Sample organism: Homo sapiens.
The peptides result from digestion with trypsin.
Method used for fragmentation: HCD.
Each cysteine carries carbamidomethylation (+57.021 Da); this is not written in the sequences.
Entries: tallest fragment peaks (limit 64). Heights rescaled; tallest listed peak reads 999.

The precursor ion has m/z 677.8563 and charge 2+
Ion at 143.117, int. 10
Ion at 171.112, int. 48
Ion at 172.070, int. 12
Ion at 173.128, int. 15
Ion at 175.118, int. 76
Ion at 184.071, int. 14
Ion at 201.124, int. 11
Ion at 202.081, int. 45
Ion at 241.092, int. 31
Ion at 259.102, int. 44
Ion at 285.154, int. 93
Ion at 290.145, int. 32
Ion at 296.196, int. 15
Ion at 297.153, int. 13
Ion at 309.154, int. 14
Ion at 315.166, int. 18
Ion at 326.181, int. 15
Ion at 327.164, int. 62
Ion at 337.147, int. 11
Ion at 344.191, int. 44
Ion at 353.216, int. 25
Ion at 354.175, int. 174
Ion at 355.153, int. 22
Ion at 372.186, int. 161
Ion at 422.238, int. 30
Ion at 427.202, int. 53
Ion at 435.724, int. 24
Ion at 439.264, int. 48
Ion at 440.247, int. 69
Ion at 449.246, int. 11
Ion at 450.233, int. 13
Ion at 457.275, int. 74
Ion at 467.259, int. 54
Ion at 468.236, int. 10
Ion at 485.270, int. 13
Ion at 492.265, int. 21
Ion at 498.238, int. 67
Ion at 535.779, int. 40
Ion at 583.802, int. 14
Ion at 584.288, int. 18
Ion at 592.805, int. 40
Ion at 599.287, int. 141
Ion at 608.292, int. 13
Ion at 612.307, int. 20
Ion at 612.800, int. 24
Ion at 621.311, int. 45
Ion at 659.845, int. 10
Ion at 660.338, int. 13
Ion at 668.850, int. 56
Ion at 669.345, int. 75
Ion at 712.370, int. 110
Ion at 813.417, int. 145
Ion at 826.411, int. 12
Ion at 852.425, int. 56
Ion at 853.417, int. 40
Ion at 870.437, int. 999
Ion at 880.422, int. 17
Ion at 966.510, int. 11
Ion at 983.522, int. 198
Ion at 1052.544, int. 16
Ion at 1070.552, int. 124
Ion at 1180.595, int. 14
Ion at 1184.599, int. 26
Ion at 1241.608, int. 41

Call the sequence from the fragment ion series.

Neutral precursor mass: 1353.698 Da, from m/z 677.8563 at charge 2+.

y fragments, read from the C-terminus, starting with one water and one proton (19.018):
y1 175.118: +156.100 = R
y2 290.145: +115.027 = D
y3 427.202: +137.057 = H
y4 498.238: +71.036 = A
y5 599.287: +101.049 = T
y6 712.370: +113.083 = L/I
y7 813.417: +101.047 = T
y8 870.437: +57.020 = G
y9 983.522: +113.085 = L/I
y10 1070.552: +87.030 = S
y11 1184.599: +114.047 = N
y12 1241.608: +57.009 = G
From the last y ion up to MH+: 113.10 = L/I

The b ladder begins at 1.007 (a proton) and is read from the N-terminus:
b2 171.112: +170.105 = a mass that would fit A + V, or G + L/I
b3 285.154: +114.042 = N
b4 372.186: +87.032 = S
b5 485.270: +113.084 = L/I
b? 1180.595: +695.325 = a gap, left open
From the last b ion up to MH+ less water: 156.10 = R

The peptide in the match is LGNSIGTLTAHDR, at 1353.700 Da by calculation. The ladders do not distinguish L from I.

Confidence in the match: near certain
Peak annotations:
mz,ion
143.12,a2
171.11,b2
172.07,GN internal
173.13,SI-CO internal
175.12,y1
184.07,NS-H2O internal
201.12,SI internal
202.08,NS internal
241.09,GNS-H2O internal
259.10,GNS internal
285.15,b3
290.15,y2
297.15,NSI-H2O internal
315.17,NSI internal
344.19,a4
354.18,b4-H2O
372.19,b4
427.20,y3
435.72,y8(2+)
457.28,a5
467.26,b5-H2O
485.27,b5
492.27,y9(2+)
498.24,y4
535.78,y10(2+)
583.80,y11-H2O(2+)
584.29,y11-NH3(2+)
592.81,y11(2+)
599.29,y5
612.31,y12-H2O(2+)
612.80,y12-NH3(2+)
621.31,y12(2+)
668.85,prec-H2O(2+)
669.35,prec-NH3(2+)
712.37,y6
813.42,y7
852.43,y8-H2O
853.42,y8-NH3
870.44,y8
983.52,y9
1052.54,y10-H2O
1070.55,y10
1180.60,b12
1184.60,y11
1241.61,y12